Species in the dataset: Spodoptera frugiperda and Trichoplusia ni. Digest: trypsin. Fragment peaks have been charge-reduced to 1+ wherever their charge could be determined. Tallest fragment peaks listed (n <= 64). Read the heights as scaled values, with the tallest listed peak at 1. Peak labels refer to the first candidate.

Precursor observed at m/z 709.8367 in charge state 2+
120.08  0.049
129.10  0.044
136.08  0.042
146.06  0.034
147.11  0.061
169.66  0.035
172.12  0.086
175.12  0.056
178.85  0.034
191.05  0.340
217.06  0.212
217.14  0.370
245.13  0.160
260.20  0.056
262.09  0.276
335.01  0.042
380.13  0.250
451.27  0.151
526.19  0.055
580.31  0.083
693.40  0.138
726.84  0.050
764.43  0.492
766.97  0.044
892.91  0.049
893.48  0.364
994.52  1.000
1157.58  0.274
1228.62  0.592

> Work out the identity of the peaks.
175.12 y(1); 451.27 y(3); 580.31 y(4); 693.40 y(5); 764.43 y(6); 893.48 y(7); 994.52 y(8); 1157.58 y(9); 1228.62 y(10); 191.05 b(1); 262.09 b(2); 526.19 b(4); 136.08 imm(Y)

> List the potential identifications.
(carb)-M(ox)AYTEAIEYLR
Probability: 90%

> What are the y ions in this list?
y1, y3, y4, y5, y6, y7, y8, y9 and y10.

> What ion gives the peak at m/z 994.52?
What appears at m/z 994.52 is y(8), namely the last 8 residues (TEAIEYLR), charge 1+.